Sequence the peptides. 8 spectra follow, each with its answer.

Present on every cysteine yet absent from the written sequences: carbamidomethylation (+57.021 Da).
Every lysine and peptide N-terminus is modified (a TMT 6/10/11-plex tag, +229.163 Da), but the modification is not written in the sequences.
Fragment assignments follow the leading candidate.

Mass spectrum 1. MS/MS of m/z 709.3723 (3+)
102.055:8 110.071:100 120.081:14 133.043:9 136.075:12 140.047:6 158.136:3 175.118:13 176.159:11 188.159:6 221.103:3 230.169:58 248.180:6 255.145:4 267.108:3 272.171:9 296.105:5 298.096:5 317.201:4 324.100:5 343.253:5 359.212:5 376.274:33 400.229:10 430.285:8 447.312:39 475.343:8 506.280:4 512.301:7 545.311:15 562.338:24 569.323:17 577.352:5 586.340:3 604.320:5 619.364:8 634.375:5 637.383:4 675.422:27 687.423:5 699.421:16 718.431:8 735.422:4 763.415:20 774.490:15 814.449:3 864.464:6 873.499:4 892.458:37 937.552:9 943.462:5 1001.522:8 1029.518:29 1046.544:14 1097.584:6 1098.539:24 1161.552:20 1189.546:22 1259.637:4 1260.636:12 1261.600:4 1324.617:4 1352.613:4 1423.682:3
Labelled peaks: 376.274 y1 +K, 447.312 y2 +A, 562.338 y3 +D, 675.422 y4 +I, 774.490 y5 +V, 937.552 y6 +Y, 1097.584 y7 +C, 317.201 b1 +S, 430.285 b2 +L, 577.352 b3 +F, 634.375 b4 +G, 763.415 b5 +E, 892.458 b6 +E, 1029.518 b7 +H, 1189.546 b8 +C, 1352.613 b9 +Y, 545.311 y3-17, 735.422 a5, 864.464 a6, 1001.522 a7, 1161.552 a8, 1324.617 a9, 267.108 internal EH, 296.105 internal CY-28, 298.096 internal HC, 324.100 internal CY, 102.055 imm E, 110.071 imm H, 120.081 imm F, 133.043 imm C(cam), 136.075 imm Y, 230.169 cleaved tag
Top hit: SLFGEEHCYVIDAK (0.99)
Bonds covered: 13 of 13
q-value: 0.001

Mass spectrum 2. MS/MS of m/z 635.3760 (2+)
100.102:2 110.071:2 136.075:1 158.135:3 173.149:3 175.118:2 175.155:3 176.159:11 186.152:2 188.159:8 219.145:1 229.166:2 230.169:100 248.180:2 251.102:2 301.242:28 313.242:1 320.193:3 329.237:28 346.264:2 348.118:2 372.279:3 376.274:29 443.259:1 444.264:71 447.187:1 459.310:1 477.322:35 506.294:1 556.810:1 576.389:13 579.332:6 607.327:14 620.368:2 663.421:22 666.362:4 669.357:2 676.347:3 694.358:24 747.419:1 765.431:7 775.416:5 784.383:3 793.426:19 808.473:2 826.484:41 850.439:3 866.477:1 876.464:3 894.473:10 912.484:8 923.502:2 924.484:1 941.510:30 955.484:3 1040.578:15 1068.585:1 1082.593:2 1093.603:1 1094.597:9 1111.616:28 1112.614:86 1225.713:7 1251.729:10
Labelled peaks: 376.274 y1 +K, 477.322 y2 +T, 576.389 y3 +V, 663.421 y4 +S, 826.484 y5 +Y, 941.510 y6 +D, 329.237 b1 +V, 444.264 b2 +D, 607.327 b3 +Y, 694.358 b4 +S, 793.426 b5 +V, 894.473 b6 +T, 459.310 y2-18, 808.473 y5-18, 923.502 y6-18, 924.484 y6-17, 676.347 b4-18, 775.416 b5-18, 876.464 b6-18, 301.242 a1, 579.332 a3, 666.362 a4, 765.431 a5, 866.477 a6, 251.102 internal YS, 136.075 imm Y, 230.169 cleaved tag
Top hit: VDYSVTK (0.99)
Bonds covered: 6 of 6
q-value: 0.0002

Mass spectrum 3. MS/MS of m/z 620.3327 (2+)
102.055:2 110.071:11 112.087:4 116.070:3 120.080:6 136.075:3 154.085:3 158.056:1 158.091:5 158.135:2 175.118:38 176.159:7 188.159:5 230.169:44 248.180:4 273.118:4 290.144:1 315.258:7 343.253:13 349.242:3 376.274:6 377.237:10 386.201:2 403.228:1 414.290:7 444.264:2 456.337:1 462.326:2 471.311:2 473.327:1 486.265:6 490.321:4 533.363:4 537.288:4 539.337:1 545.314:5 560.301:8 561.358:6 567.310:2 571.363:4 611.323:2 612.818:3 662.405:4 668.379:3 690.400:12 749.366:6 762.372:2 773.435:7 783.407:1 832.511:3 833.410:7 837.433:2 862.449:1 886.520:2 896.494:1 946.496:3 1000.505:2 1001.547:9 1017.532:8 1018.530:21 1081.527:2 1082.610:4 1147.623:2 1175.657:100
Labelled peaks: 175.118 y1 +R, 290.144 y2 +D, 403.228 y3 +I, 343.253 b1 +L, 414.290 b2 +A, 561.358 b3 +F, 690.400 b4 +E, 837.433 b5 +M[Oxidation], 158.091 y1-17, 273.118 y2-17, 386.201 y3-17, 486.265 y4-64, 762.372 y6-64, 833.410 y7-64, 773.435 b5-64, 886.520 b6-64, 1001.547 b7-64, 315.258 a1, 533.363 a3, 662.405 a4, 611.323 precursor-18^2, 102.055 imm E, 112.087 imm R-17, 120.080 imm F, 230.169 cleaved tag
Top hit: LAFEM[Oxidation]IDR (0.99)
Bonds covered: 7 of 7
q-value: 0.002

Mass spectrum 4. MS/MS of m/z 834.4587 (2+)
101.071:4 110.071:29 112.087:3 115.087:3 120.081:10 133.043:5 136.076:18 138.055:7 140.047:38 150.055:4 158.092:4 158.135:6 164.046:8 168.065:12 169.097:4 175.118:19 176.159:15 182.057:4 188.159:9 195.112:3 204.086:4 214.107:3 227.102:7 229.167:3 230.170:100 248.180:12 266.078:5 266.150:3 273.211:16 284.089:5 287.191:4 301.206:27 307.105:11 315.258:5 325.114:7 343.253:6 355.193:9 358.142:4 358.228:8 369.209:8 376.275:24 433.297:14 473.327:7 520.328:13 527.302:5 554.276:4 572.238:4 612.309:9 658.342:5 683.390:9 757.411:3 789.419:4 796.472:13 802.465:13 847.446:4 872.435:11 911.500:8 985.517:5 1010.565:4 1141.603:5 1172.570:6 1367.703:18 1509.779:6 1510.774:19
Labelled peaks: 376.275 y1 +K, 433.297 y2 +G, 520.328 y3 +S, 683.390 y4 +Y, 796.472 y5 +L, 911.500 y6 +D, 1010.565 y7 +V, 1141.603 y8 +M, 1367.703 y10 +PE, 301.206 b1 +A, 527.302 b3 +PE, 658.342 b4 +M, 757.411 b5 +V, 872.435 b6 +D, 985.517 b7 +L, 273.211 a1, 358.142 internal PEM, 572.238 internal PEMVD, 136.076 imm Y, 230.170 cleaved tag
Top hit: APEMVDLYSGK (0.99)
Bonds covered: 9 of 10
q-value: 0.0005

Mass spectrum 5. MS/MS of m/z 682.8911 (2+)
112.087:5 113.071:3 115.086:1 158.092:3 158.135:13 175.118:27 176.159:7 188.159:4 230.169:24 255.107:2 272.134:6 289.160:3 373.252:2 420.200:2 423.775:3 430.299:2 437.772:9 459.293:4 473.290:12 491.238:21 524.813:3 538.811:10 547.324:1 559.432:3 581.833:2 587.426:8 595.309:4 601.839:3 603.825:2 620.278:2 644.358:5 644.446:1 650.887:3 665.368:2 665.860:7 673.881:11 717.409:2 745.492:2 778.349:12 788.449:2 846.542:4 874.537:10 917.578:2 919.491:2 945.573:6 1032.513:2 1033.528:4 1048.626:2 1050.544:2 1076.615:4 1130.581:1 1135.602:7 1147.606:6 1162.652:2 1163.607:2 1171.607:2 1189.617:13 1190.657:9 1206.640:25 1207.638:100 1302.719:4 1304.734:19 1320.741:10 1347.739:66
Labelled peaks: 175.118 y1 +R, 289.160 y2 +N, 420.200 y3 +M, 491.238 y4 +A, 620.278 y5 +E, 778.349 y7 +GT, 587.426 b1 +K, 644.446 b2 +G, 745.492 b3 +T, 874.537 b4 +E, 437.772 b4^2, 945.573 b5 +A, 473.290 b5^2, 1076.615 b6 +M, 538.811 b6^2, 1190.657 b7 +N, 158.092 y1-17, 272.134 y2-17, 559.432 a1, 846.542 a4, 917.578 a5, 1048.626 a6, 673.881 precursor-18^2, 112.087 imm R-17, 230.169 cleaved tag
Top hit: KGTEAMNR (0.99)
Bonds covered: 7 of 7
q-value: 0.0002

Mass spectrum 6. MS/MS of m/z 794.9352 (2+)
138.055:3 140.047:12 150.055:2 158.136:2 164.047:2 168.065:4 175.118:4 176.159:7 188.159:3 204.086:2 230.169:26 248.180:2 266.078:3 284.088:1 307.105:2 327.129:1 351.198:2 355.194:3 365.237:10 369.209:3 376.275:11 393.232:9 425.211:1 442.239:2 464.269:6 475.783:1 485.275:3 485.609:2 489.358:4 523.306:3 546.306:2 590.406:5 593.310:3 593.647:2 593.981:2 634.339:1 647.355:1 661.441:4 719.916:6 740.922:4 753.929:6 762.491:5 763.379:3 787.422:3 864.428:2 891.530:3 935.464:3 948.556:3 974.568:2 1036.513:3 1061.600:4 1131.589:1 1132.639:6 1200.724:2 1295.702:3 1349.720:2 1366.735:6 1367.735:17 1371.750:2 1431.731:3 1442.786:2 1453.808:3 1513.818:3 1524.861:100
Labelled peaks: 376.275 y1 +K, 489.358 y2 +L, 590.406 y3 +T, 661.441 y4 +A, 762.491 y5 +T, 891.530 y6 +E, 393.232 b1 +Y, 464.269 b2 +A, 974.568 y7-64, 1061.600 y8-64, 1132.639 y9-64, 634.339 b4-64, 763.379 b5-64, 864.428 b6-64, 935.464 b7-64, 1036.513 b8-64, 365.237 a1, 523.306 a3, 230.169 cleaved tag
Top hit: YASM[Oxidation]ETATLK (0.99)
Bonds covered: 8 of 9
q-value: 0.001

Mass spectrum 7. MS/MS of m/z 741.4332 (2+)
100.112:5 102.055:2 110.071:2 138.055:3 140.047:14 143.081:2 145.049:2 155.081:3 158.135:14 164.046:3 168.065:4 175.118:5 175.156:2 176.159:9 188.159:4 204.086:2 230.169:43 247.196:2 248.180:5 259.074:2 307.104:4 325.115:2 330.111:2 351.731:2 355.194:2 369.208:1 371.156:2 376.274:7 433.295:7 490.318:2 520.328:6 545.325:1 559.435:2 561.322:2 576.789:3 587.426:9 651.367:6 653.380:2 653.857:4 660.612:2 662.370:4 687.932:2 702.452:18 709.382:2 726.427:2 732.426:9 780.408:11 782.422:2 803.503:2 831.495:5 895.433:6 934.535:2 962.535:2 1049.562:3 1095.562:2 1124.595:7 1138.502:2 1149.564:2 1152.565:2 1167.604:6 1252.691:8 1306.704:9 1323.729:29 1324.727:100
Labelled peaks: 376.274 y1 +K, 433.295 y2 +G, 520.328 y3 +S, 651.367 y4 +M, 780.408 y5 +E, 895.433 y6 +D, 587.426 b1 +K, 702.452 b2 +D, 831.495 b3 +E, 962.535 b4 +M, 1049.562 b5 +S, 559.435 a1, 803.503 a3, 934.535 a4, 732.426 precursor-18^2, 102.055 imm E, 230.169 cleaved tag
Top hit: KDEMSGK (0.99)
Bonds covered: 6 of 6
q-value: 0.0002

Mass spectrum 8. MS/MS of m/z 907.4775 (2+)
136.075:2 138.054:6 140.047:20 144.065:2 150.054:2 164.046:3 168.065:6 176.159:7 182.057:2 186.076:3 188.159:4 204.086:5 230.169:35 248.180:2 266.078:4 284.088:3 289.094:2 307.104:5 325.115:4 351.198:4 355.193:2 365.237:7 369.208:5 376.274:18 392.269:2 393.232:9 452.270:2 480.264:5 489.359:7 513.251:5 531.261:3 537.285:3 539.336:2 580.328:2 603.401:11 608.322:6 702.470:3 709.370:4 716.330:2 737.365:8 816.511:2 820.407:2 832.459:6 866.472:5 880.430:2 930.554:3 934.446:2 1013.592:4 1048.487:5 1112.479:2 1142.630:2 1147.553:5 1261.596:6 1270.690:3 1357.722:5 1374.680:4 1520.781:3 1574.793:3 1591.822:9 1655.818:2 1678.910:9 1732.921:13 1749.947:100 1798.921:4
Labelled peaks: 376.274 y1 +K, 489.359 y2 +I, 603.401 y3 +N, 702.470 y4 +V, 816.511 y5 +N, 930.554 y6 +N, 393.232 b1 +Y, 480.264 b2 +S, 537.285 b3 +G, 608.322 b4 +A, 737.365 b5 +E, 1112.479 b8 +M[Oxidation]NN, 1013.592 y7-64, 1142.630 y8-64, 1270.690 y10-64, 1357.722 y11-64, 934.446 b7-64, 1048.487 b8-64, 1147.553 b9-64, 1261.596 b10-64, 1374.680 b11-64, 365.237 a1, 452.270 a2, 580.328 a4, 709.370 a5, 136.075 imm Y, 230.169 cleaved tag
Top hit: YSGAEM[Oxidation]NNVNIK (0.99)
Bonds covered: 11 of 11
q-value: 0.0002

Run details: Sample source (organism): Nematostella vectensis. The proteins had been digested by trypsin. For these measurements the instrument was Q Exactive.